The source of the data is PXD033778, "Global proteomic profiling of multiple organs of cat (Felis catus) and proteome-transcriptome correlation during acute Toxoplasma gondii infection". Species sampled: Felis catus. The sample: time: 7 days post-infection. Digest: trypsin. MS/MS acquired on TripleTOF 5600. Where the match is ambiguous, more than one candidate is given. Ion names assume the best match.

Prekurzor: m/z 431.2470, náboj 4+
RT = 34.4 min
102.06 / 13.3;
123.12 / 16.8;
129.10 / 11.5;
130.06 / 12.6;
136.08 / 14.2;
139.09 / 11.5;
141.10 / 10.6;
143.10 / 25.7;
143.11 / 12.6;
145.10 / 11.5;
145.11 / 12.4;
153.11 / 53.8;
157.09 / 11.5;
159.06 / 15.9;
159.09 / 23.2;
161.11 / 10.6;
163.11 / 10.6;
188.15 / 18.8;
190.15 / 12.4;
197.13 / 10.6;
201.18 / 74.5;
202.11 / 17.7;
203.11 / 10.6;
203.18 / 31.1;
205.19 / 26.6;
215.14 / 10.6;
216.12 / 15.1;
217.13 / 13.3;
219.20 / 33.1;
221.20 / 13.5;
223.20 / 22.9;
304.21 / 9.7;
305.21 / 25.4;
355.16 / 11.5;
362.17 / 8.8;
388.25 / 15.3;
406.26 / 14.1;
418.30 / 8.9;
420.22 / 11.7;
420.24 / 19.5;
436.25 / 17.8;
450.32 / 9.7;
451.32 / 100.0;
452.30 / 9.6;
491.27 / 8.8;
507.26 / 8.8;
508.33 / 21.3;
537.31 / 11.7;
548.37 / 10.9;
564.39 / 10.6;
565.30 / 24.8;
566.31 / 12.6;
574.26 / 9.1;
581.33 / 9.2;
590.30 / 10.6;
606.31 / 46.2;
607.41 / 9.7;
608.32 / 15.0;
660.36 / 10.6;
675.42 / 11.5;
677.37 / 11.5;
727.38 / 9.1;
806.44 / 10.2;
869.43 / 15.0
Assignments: 451.32: y1, 607.41: y3, 420.24: b1, 507.26: b2, 608.32: b3, 869.43: b5, 590.30: b3-H2O, 305.21: cleaved tag
Best match: [iTRAQ8plex]-DSTFNVFVGK[iTRAQ8plex]
P(correct): 98%
Runners-up: none close
Calculated mass: 1720.9609 Da; Bonds covered: 6 of 9; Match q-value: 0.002; Taxon: Felis catus; Measured neutral mass: 1720.959 Da